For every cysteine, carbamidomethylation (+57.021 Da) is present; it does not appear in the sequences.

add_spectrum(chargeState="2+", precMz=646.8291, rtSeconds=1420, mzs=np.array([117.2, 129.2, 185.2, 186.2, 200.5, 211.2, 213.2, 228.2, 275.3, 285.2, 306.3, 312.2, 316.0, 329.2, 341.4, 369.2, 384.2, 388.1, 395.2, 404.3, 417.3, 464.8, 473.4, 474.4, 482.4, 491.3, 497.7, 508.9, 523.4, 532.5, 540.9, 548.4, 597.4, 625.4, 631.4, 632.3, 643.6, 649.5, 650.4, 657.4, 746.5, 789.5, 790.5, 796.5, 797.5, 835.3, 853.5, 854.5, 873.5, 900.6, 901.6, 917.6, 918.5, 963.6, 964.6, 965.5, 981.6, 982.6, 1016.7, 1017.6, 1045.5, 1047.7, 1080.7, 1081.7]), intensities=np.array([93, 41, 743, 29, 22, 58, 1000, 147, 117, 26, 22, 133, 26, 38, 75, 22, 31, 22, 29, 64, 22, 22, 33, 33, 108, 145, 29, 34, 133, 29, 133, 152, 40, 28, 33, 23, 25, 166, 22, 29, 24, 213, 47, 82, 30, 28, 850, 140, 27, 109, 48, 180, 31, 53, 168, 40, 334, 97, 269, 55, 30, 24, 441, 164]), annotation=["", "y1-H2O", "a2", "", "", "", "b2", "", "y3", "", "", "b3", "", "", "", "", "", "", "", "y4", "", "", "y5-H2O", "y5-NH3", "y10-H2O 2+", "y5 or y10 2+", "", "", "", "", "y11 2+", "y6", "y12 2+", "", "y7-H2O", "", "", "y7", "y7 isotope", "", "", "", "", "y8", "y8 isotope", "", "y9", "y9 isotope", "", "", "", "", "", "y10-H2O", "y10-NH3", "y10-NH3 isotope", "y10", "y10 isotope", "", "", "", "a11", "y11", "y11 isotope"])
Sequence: VIVQGM(ox)TGSEGAK (confidence 0.99)
Modifications: oxidation on M6
Chemical formula: C53H93N15O20S
Error: -0.4 ppm
Bonds covered: 9 of 12
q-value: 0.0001
Protein: Succinate--CoA ligase [ADP-forming] subunit alpha (sucD, Q9RUY2)
Position in protein: 11-23
Protein's organism: Deinococcus radiodurans
Residues the ladder does not order: G8-S9, G11-K13

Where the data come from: The proteins had been digested by trypsin. These are HCD spectra. The fragment scans are low resolution (about ±0.5 m/z).